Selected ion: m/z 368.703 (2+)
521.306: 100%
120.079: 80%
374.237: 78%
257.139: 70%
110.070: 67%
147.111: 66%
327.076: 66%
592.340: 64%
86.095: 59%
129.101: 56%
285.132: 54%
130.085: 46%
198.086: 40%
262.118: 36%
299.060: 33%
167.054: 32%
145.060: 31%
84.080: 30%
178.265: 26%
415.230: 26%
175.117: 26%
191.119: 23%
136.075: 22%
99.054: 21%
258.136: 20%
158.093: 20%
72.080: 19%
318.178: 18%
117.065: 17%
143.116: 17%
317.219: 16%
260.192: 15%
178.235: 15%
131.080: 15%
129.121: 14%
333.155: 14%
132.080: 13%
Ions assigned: 521.306 y5, 120.079 Imm-F, 374.237 y4, 147.111 y1, 592.340 y6, 86.095 Imm-L/I, 129.101 y1-18, 130.085 y1-17, 198.086 b3-18, 262.118 internal FGG, 145.060 b2, 84.080 Imm-K-17, 117.065 a2, 317.219 y3, 260.192 y2, 333.155 internal AFGG
Ranked matches:
* GSAFGGIK [0.99]
Calculated mass: 735.3915 Da
Matched intensity: 55%
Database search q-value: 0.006
Precursor neutral mass: 735.391 Da
Order not shown by the fragments: G1-S2

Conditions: Experimental condition: organism: Saccharomyces cerevisiae. The enzyme used for digestion was trypsin. The experiment used HCD for fragmentation.